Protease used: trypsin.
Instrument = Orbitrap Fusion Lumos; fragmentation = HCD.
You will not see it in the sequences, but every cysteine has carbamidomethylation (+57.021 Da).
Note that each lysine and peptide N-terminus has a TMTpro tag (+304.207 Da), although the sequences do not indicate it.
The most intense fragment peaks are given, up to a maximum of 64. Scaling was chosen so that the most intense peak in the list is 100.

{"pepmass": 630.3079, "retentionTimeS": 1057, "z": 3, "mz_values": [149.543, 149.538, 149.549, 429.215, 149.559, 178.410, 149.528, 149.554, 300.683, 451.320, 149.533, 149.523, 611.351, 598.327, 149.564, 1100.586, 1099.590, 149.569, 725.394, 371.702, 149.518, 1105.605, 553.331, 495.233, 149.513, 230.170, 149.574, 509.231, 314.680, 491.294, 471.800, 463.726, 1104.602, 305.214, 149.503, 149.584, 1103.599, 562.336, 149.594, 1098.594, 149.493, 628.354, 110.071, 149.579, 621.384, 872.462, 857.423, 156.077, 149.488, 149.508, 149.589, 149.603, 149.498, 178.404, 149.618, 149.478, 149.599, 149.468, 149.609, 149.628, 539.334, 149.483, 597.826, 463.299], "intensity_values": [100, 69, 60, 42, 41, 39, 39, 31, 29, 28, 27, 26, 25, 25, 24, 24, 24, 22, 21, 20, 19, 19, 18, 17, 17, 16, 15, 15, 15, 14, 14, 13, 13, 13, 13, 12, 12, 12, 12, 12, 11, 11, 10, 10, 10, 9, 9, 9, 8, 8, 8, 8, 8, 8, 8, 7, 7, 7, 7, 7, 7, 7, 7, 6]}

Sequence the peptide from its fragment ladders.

The precursor sits at m/z 630.3079 with charge 3+, so the neutral mass is 1887.902 Da.

Beginning at water plus a proton (19.018), read the y ions from the C-terminus:
y1 451.320: +432.302 = K(+304.21)
y2 611.351: +160.031 = C(+57.02)
y3 725.394: +114.043 = N
y4 872.462: +147.068 = F
Remainder from the last y ion to MH+: 1016.45 = an open gap

b-ion series, N-terminus onward, starting at 1.007 (a proton):
b1 491.294: +490.287 = W with the terminal +304.21
b2 628.354: +137.060 = H
b4 857.423: +229.069 = tentatively D + N, order unknown

Joining the ladders at b 857.423 and y 872.462: 160.03 = C(+57.02)

Partial sequence: WH(229.069 Da)CFNCK.

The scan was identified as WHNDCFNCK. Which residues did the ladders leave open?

229.069: ND, 229.070 by calculation
Calculated mass 1887.901 Da; observed 1887.902 Da.

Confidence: very strong
Assignments: 429.215 b4(2+), 451.320 y1, 611.351 y2, 725.394 y3, 371.702 b3(2+), 509.231 b5(2+), 314.680 b2(2+), 491.294 b1, 305.214 whole tag, 628.354 b2, 110.071 Imm-H, 872.462 y4, 857.423 b4, 463.299 a1